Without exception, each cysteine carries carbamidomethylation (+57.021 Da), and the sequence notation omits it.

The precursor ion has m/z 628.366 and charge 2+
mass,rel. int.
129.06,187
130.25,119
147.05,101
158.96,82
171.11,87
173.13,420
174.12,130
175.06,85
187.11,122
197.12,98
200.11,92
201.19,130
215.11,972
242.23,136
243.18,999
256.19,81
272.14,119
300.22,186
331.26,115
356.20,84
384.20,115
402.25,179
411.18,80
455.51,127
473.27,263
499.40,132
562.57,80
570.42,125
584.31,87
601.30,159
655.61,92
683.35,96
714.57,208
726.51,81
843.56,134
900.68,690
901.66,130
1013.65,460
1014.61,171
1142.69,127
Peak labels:
* 129.06 = y1-H2O
* 147.05 = y1
* 200.11 = y2-H2O
* 201.19 = y2-NH3
* 215.11 = a2
* 243.18 = b2
* 331.26 = y3
* 356.20 = b3
* 402.25 = y4
* 473.27 = y5
* 601.30 = y6
* 714.57 = y7
* 843.56 = y8
* 900.68 = y9
* 901.66 = y9 iso1
* 1013.65 = y10
* 1014.61 = y10 iso1
* 1142.69 = y11
Best match: IELGEIQAALAK
Reliability: 99%
Competing matches: n/a
Chemical formula: C56H98N14O18; Intensity explained: 66%; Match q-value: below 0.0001; Protein match: Linear gramicidin synthetase subunit D (mps2, Q3L891); Position in protein: 438-449; Organism: Mycolicibacterium smegmatis; Neutral mass: 1254.717 Da; Residues whose order the peaks leave open: L10-A11

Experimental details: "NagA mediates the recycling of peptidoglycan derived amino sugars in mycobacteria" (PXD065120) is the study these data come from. The biological material was derived from Mycolicibacterium smegmatis. Sample conditions: material: whole cells; medium: Middlebrook 7H9; time: mid-exponential phase (OD600 0.8); genotype: wild type. Cleavage enzyme: trypsin. For these measurements the instrument was Orbitrap Fusion. Low-resolution MS/MS; allow 0.5 m/z on fragment masses.